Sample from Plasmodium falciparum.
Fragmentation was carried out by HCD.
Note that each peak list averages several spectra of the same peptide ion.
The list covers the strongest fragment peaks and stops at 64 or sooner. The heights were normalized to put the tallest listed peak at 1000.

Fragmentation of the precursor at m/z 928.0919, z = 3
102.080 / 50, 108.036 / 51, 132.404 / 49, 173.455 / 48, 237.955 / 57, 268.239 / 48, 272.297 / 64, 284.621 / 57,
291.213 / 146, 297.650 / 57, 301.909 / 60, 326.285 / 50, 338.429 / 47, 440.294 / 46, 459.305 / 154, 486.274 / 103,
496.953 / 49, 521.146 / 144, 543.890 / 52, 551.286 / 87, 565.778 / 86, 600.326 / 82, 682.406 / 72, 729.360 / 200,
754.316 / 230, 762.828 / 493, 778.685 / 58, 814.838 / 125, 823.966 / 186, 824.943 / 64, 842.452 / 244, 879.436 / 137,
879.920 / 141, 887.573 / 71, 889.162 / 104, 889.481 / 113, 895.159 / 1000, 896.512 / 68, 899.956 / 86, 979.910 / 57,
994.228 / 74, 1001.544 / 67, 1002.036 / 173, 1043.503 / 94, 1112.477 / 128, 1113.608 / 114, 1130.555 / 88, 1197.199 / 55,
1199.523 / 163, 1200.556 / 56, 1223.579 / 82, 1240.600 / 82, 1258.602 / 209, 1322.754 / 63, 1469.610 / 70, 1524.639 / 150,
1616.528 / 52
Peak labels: 291.213 = y1 | 486.274 = b3 | 551.286 = y3 | 600.326 = b4 | 729.360 = b5 | 754.316 = y12-NH3++ | 762.828 = y12++ | 842.452 = b6 | 1043.503 = b8 | 1112.477 = y8 | 1130.555 = b9 | 1199.523 = y9 | 1240.600 = b10-H2O | 1258.602 = b10 | 1524.639 = y12
Candidates, best first:
- [+144.1021]-NNINELSNSQPNNSGQTC[+57.0215]DEMK[+144.1021] [secure]
Formula: C104[13C]6H180N34[15N]2O44S2 | Calculated monoisotopic mass: 2781.2538 Da | Matched intensity: 37% | Bond coverage: 11 of 21 | Order taken from the database: N1-I3, S7-N8, P11-N13, G15-D19, E20-M21